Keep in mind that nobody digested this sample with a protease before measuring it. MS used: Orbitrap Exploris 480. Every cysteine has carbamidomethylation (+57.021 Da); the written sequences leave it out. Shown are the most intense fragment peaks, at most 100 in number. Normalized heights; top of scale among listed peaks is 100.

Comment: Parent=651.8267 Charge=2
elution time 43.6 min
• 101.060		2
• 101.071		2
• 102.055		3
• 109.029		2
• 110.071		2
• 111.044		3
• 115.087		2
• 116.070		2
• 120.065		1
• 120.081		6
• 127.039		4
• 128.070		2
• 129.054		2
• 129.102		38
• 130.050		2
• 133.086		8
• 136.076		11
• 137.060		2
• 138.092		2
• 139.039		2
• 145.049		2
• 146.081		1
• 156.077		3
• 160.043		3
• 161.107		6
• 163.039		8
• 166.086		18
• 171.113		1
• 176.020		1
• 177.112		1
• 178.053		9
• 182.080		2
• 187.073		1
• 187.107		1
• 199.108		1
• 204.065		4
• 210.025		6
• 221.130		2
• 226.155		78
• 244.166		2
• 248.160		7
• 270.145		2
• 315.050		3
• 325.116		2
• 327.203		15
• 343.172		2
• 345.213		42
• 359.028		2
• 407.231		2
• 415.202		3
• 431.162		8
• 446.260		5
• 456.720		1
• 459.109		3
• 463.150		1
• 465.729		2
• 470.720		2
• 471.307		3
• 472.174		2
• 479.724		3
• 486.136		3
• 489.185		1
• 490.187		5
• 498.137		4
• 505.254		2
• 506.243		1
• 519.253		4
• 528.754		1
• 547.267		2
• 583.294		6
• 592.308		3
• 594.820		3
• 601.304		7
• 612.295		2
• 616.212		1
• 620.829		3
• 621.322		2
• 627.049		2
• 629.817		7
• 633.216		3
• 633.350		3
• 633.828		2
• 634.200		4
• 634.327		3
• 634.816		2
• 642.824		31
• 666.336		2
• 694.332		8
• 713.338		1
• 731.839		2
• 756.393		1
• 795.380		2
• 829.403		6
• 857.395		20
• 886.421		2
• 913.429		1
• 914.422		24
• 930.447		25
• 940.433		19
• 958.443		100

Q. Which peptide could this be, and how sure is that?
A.
  GERGFFYTPKT - 0.99

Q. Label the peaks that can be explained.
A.
- 102.055: y1-H2O
- 120.065: y1
- 120.081: imm. F
- 136.076: imm. Y
- 171.113: internal TP-CO
- 187.073: b2
- 199.108: internal TP
- 226.155: internal PK
- 248.160: y2
- 327.203: y3-H2O
- 343.172: b3
- 345.213: y3
- 446.260: y4
- 470.720: b8-H2O 2+
- 479.724: b8 2+
- 547.267: b5
- 583.294: b10-H2O 2+
- 642.824: precursor-H2O 2+
- 666.336: a6
- 694.332: b6
- 756.393: y6
- 829.403: a7
- 857.395: b7
- 930.447: a8
- 940.433: b8-H2O
- 958.443: b8

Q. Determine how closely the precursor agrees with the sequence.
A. The calculated m/z is 651.8275, so the error is -1.2 ppm.

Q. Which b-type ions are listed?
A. b2, b3, b5, b6, b7 and b8.

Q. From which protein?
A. Insulin, isoform 2 (INS-IGF2, F8WCM5), residues 44 to 54 (shared; other genes: 1).